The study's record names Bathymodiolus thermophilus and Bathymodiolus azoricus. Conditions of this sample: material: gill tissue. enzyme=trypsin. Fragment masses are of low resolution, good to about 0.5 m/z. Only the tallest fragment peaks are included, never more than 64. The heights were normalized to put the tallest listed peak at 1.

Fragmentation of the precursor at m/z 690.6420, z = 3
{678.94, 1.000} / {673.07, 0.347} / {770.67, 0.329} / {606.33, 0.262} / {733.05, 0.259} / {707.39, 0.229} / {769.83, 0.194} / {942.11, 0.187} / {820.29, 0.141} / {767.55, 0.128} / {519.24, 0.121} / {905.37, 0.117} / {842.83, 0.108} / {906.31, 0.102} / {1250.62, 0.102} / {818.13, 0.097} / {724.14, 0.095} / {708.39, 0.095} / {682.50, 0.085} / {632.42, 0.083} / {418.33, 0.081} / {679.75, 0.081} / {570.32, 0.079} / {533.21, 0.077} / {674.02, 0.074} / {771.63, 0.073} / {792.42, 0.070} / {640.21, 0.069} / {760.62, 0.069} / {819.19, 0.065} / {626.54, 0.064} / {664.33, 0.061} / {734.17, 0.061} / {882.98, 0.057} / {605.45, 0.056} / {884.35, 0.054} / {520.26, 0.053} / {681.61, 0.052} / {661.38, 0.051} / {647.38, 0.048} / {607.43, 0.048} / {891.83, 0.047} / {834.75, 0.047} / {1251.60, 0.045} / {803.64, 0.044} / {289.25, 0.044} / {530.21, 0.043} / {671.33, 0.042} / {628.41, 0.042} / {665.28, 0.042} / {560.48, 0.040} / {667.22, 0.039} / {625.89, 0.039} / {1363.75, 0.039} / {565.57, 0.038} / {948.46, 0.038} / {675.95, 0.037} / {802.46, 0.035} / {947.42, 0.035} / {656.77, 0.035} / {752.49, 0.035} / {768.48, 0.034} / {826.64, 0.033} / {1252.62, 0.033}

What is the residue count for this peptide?
18 residues.

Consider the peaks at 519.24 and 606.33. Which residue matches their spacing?
The match is serine (S): gap 87.09, residue mass 87.03.

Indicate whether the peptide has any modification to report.
No modification to report.

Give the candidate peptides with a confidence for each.
ASENMMQLSEELTSTENR [almost certain, 99%]

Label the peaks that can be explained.
y2 289.25 | y3 418.33 | y4 519.24 | y4 M+1 520.26 | b5 533.21 | y5 606.33 | y5 M+1 607.43 | b11^2 625.89 | b6 664.33 | b12-H2O^2 673.07 | b12^2 682.50 | y6 707.39 | y6 M+1 708.39 | b13-H2O^2 724.14 | b13^2 733.05 | b14-H2O^2 767.55 | y13^2 769.83 | b7 792.42 | y7-H2O 802.46 | b15-H2O^2 818.13 | y7 820.29 | b8 905.37 | b11 1250.62 | b11 M+1 1251.60 | b12 1363.75

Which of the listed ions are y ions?
y2, y3, y4, y5, y6, y7 and y13.

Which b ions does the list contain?
b5, b6, b7, b8, b11, b12 and b13.

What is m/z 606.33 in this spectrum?
You are looking at y5 at m/z 606.33, which corresponds to the last 5 residues (STENR), charge 1+.